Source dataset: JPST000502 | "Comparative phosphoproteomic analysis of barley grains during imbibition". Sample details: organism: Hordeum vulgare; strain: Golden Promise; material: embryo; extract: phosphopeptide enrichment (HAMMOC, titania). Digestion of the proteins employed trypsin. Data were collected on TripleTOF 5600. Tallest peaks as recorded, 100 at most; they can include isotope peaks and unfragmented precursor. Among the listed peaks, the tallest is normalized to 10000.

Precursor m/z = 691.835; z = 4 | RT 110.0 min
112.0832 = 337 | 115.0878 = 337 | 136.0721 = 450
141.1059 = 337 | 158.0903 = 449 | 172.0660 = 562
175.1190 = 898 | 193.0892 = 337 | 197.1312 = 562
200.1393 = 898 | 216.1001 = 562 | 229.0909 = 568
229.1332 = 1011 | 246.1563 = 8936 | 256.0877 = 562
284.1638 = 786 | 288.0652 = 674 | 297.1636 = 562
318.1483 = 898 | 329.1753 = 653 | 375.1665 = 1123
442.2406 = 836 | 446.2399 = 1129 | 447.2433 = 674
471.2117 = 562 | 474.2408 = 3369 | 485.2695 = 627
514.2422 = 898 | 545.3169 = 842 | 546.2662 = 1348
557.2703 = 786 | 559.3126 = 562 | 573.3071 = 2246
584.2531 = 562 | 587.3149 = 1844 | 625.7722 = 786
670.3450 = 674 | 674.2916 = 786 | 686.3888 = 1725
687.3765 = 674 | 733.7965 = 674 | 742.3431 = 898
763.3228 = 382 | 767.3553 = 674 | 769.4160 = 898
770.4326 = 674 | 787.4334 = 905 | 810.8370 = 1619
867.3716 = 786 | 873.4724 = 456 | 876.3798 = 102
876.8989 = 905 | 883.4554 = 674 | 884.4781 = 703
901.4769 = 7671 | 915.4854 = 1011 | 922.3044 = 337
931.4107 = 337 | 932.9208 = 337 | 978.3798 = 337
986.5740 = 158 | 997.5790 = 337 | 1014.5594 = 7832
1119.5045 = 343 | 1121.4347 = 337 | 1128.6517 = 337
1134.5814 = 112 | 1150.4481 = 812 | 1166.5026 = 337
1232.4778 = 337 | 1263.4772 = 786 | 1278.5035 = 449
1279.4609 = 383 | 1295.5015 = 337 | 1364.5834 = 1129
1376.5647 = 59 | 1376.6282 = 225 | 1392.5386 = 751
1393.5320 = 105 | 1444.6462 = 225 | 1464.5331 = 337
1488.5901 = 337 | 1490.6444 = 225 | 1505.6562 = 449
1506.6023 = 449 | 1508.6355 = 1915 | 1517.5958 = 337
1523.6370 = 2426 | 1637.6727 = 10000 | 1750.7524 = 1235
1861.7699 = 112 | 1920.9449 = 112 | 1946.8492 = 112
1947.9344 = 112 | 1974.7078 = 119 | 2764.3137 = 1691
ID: VPGYGVITNIINGGLEC(gsh)GRGQDAR - strong
Mods: glutathionylation on C17 | Monoisotopic mass: 2763.3068 Da | Explained intensity: 67% | Precursor neutral mass: 2763.311 Da | Residues whose order the peaks leave open: V1-P2, G3-G5, G14-R19, G20-D22
Fragment annotation: y1 (175.12), y2 (246.16), y5 (546.27), y11²⁺ (733.80), y12 (1523.64), y13 (1637.67), y14 (1750.75), y14³⁺ (584.25), b2 (197.13), b5 (474.24), b6 (573.31), b7 (686.39), b8 (787.43), b9 (901.48), b10 (1014.56), y1-NH3 (158.09), y2-NH3 (229.13), y8-NH3 (1150.45), y9-H2O (1278.50), y9-NH3 (1279.46), y12-NH3 (1506.60), y13-NH3²⁺ (810.84), y14-NH3²⁺ (867.37), b8-H2O (769.42), b9-H2O (883.46), a5 (446.24), a10 (986.57), p (2764.31), int TN (216.10), int NGG (229.09), int PGYG (375.17), int PGYGVI (587.31), a5 13C (447.24)